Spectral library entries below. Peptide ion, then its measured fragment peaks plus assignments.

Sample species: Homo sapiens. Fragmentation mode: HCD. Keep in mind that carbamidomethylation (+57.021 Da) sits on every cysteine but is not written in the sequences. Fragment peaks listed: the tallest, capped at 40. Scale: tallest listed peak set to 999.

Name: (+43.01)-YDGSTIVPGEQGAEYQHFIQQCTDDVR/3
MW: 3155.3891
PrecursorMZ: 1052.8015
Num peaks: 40
274.186 314 y2
279.096 110
322.102 405 b2
325.114 134
336.117 123
343.124 50
379.123 983 b3
389.213 99 y3
448.145 166 b4-H2O
456.209 54
466.156 131 b4
531.181 794
549.191 635 b5-H2O
567.202 59 b5
644.270 91
662.275 999 b6-H2O
680.287 130 b6
779.353 61 b7
793.690 52
870.879 68
1021.428 80 y8
1022.458 57
1039.457 57 y17-NH3^2
1044.516 108
1045.030 60
1045.506 75
1097.455 54
1134.508 78 y9
1141.007 63 y19^2
1181.016 94 y20-NH3^2
1189.525 944 y20^2
1239.073 193
1239.560 328
1281.590 70 y10
1357.608 54
1418.638 62 y11
1450.628 65
1529.707 51
1530.710 74
2104.867 54
Confidence in the match: 0.99